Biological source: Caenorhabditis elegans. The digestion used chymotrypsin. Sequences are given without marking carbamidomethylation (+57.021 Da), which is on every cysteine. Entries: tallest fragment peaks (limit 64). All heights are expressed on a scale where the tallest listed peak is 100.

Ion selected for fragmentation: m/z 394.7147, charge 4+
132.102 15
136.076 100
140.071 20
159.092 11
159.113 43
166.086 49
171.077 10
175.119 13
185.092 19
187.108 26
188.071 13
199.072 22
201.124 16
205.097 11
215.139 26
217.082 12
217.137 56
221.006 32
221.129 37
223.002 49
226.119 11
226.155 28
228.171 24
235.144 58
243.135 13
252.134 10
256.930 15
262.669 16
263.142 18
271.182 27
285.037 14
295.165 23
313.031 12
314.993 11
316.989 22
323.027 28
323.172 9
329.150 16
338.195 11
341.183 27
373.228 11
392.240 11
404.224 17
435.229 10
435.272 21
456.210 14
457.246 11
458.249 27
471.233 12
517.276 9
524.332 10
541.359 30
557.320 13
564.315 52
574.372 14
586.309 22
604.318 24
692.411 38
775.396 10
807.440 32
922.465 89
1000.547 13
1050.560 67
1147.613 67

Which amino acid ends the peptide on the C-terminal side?
Residue: phenylalanine (F).

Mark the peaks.
- y1 +F, 166.086
- y3 +RL, 435.272
- y4 +E, 564.315
- y5 +K, 692.411
- y6 +D, 807.440
- y6++, 404.224
- y7 +D, 922.465
- y8 +K, 1050.560
- y9 +P, 1147.613
- b2 +LE, 243.135
- y5-NH3++, 338.195
- a2, 215.139
- internal PKD, 341.183
- internal PKDD, 456.210

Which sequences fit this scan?
* LESVPKDDKERLF (secure, 99%)

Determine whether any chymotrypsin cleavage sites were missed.
2; cleavage was missed after L1 and L12.

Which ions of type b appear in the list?
b2.

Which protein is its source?
Mitochondrial import receptor subunit tomm-70 (tomm-70, Q02335), residues 319 to 331.

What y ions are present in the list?
y1, y3, y4, y5, y6, y7, y8 and y9.